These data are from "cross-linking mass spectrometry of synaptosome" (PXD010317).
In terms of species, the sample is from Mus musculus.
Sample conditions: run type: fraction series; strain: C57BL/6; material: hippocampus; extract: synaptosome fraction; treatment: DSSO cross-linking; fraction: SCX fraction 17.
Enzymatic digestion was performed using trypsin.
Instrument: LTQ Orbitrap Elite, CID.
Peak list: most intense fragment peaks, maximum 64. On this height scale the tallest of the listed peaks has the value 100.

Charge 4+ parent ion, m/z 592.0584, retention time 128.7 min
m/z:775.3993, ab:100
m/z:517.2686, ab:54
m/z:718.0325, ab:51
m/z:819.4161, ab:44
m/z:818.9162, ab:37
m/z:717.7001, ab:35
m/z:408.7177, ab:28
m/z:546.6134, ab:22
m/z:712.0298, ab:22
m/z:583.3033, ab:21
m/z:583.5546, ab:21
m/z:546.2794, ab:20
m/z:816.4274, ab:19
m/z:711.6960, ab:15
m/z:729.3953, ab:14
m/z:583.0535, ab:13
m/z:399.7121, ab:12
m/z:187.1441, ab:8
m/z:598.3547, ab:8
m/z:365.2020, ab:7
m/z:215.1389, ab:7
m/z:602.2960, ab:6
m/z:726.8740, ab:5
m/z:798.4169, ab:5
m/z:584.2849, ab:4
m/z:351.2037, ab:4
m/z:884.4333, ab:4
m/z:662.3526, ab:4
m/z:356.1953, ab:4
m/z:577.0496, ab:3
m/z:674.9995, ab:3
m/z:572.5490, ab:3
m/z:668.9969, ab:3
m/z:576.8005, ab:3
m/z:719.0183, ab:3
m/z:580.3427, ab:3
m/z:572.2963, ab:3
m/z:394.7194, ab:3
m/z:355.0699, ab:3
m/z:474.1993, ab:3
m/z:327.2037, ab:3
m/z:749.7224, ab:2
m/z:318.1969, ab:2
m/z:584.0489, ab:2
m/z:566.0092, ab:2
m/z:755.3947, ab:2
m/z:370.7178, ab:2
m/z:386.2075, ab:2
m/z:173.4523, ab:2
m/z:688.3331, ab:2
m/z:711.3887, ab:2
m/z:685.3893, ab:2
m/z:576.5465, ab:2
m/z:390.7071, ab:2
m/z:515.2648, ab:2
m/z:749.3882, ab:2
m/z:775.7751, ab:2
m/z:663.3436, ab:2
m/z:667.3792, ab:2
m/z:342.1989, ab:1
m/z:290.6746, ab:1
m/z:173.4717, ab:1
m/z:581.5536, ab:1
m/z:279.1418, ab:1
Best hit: TLKPGTMSPESFLEEAQIMKK
How sure: probable
Other candidates: -
Mods: none; Formula: C104H173N25O33S2; Calculated monoisotopic mass: 2364.2069 Da; Bond coverage: 8 of 20; Order not fixed by the main ion series: P4-T6, S11-K21
Peak annotations: 187.14 a2, 215.14 b2, 290.67 b6-H2O(2+), 351.20 y6-NH3(2+), 356.20 b7-H2O(2+), 365.20 b7(2+), 399.71 b8-H2O(2+), 408.72 b8(2+), 474.20 internal-PGTMS, 517.27 y13(3+), 546.28 y14(3+), 546.61 y14(3+) 13C, 580.34 b6-H2O, 598.35 b6, 662.35 y11(2+), 675.00 y18(3+), 711.39 b7-H2O, 717.70 y19(3+), 718.03 y19(3+) 13C, 726.87 y12(2+), 729.40 b7, 755.39 y20(3+), 775.40 y13(2+), 798.42 b8-H2O, 816.43 b8, 818.92 y14(2+), 819.42 y14(2+) 13C, 884.43 y15(2+)